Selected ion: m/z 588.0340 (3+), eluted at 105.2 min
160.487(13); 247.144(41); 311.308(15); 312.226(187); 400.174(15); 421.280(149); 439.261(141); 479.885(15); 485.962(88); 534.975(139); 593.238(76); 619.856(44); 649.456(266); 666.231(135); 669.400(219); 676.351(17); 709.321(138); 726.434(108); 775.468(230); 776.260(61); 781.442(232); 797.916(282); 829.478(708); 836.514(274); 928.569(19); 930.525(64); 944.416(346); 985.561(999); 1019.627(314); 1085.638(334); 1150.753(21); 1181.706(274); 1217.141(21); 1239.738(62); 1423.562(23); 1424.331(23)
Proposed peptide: LVVLVGPVGVGLNELKR
How sure: secure
PTMs: none; Precursor error: -4.2 ppm; Bonds covered: 8 of 16; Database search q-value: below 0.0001; From protein: MAGUK p55 subfamily member 7 (MPP7, Q5T2T1); Residues the ladder does not order: L1-V2, P7-V8, G11-R17
What each peak is:
* 312.23 = b3
* 619.86 = y12++
* 669.40 = y13++
* 775.47 = y15++
* 829.48 = y7
* 928.57 = y8
* 985.56 = y9
* 1181.71 = y11

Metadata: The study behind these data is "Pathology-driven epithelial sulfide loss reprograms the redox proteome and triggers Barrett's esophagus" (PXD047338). The sample originates from Homo sapiens. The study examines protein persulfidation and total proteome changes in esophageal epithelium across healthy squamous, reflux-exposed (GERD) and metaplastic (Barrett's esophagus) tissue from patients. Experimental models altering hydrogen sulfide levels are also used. Conditions of this sample: material: esophageal biopsy. Digestion was done with trypsin. The mass spectrometer used for acquisition was timsTOF Pro 2.